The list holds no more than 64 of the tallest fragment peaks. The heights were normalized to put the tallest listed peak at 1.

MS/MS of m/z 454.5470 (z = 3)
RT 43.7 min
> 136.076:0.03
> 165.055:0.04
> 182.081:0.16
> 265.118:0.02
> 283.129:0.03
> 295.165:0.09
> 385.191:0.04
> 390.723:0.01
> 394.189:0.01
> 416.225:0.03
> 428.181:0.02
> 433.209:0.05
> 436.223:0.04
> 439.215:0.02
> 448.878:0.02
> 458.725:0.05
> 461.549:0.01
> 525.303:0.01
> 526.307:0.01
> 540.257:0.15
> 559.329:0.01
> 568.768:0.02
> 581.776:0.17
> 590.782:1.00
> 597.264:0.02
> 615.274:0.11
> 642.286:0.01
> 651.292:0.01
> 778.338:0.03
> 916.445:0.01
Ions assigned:
mz,ion
590.78,b9(2+)
581.78,b9-H2O(2+)
182.08,y1
540.26,b8(2+)
458.73,b7(2+)
385.19,b6(2+)
283.13,y2
136.08,Imm-Y
428.18,y3-H2O
265.12,y2-H2O
916.45,b7
Peptide matches:
1) HRFEQAFYTY	highly likely
Formula: C65H84N16O17
Error: -0.6 ppm
Explained intensity: 75%
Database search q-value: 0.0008
Observed mass: 1360.619 Da
Order not fixed by the main ion series: H1-A6

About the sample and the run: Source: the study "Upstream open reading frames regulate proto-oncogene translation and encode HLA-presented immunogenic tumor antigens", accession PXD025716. Source organism: Homo sapiens. Experimental condition: material: CD34-enriched hematopoietic progenitor cells from mobilized blood; clinical group: benign (no hematological malignancy); extract: HLA class I peptides (W6/32 immunoaffinity); method: nano-LC-MS/MS, Orbitrap Fusion Lumos, CID, positive. No protease digestion was performed before the peptides were measured. Fragmentation | CID.